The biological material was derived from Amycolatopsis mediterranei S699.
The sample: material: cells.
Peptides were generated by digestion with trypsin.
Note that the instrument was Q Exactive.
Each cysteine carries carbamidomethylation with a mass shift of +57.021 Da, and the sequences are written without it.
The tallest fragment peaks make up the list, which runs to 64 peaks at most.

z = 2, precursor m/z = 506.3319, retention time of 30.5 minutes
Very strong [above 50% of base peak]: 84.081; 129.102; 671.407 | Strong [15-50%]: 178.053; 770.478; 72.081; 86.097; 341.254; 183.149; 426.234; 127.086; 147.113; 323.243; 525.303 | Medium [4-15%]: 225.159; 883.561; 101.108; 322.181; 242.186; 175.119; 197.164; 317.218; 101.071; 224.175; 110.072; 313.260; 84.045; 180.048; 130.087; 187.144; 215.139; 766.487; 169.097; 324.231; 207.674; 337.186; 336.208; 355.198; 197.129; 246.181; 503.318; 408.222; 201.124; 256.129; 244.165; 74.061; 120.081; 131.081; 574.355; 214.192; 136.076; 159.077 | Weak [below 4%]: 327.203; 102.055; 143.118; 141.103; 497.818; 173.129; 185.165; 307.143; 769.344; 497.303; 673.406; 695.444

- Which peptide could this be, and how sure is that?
  KLVPASVAVK, probability 99%

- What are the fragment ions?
  72.081 imm(V), 84.081 imm(K-NH3), 86.097 imm(L/I), 101.108 a1, 129.102 y1-H2O, 130.087 y1-NH3, 131.081 int AS-CO, 141.103 int PA-CO, 147.113 y1, 159.077 int AS, 169.097 int PA, 197.129 int VP, 214.192 a2, 224.175 b2-H2O, 225.159 b2-NH3, 242.186 b2, 246.181 y2, 256.129 int PAS, 313.260 a3, 317.218 y3, 323.243 b3-H2O, 324.231 b3-NH3, 327.203 y7-H2O 2+, 336.208 y7 2+, 341.254 b3, 355.198 int VPAS, 426.234 int PASVA, 497.818 precursor-NH3 2+, 503.318 y5, 525.303 int PASVAV, 574.355 y6, 671.407 y7, 695.444 b7, 766.487 b8, 770.478 y8, 883.561 y9

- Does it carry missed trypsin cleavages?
  Missed cleavages: 1; C-terminal to K1.

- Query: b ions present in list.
  b2, b3, b7 and b8.

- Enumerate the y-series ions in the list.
  y1, y2, y3, y5, y6, y7, y8 and y9.

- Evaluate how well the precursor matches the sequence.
  The calculated m/z comes out at 506.3317, for an error of +0.4 ppm.